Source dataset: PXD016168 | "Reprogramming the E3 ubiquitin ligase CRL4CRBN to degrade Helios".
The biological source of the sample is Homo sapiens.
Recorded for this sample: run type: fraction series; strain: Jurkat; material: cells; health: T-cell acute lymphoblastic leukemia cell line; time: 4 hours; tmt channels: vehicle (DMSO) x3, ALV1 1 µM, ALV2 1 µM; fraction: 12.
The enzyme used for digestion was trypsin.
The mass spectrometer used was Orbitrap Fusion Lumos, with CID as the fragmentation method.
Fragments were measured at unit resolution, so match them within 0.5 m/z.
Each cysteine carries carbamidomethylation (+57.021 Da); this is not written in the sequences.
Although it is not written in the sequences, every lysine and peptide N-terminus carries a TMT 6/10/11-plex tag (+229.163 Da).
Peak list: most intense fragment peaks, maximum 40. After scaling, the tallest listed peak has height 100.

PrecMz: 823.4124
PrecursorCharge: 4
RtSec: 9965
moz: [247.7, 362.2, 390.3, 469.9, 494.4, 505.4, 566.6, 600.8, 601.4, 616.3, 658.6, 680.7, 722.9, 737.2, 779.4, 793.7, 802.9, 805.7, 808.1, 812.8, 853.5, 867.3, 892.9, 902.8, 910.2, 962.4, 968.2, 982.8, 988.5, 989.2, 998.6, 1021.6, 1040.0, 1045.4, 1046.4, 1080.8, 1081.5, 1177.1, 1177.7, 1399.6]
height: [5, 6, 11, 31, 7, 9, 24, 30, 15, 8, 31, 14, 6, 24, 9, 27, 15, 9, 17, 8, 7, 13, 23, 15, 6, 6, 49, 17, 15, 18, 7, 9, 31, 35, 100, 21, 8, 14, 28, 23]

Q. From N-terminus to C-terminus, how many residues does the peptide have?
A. 24 residues.

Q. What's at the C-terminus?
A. The residue is arginine (R).

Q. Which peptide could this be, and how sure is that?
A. CPEGTKPMLIFAGDDFDVTEDYRR (confidence 0.99)

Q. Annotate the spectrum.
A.
ion	m/z
y3++	247.7
a1	362.2
b1	390.3
y7++	469.9
y3	494.4
b6++	566.6
y9++	600.8
b3	616.3
y10++	658.6
b8++	680.7
b9++	737.2
b10++	793.7
y14++	853.5
b11++	867.3
b12++	902.8
y15++	910.2
y23+++	968.2
b14++	988.5
b23+++	1040.0
b15++	1046.4
y18++	1080.8
b17++	1177.1
b21++	1399.6

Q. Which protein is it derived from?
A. Ribosome production factor 2 homolog (RPF2, Q9H7B2), residues 135 to 158.

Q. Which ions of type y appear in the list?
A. y3, y7, y9, y10, y14, y15, y18 and y23.

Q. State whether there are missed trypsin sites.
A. 1 missed: after R23.

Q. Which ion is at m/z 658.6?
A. The ion y10++ gives the peak at m/z 658.6; it corresponds to the last 10 residues (DFDVTEDYRR), charge 2+.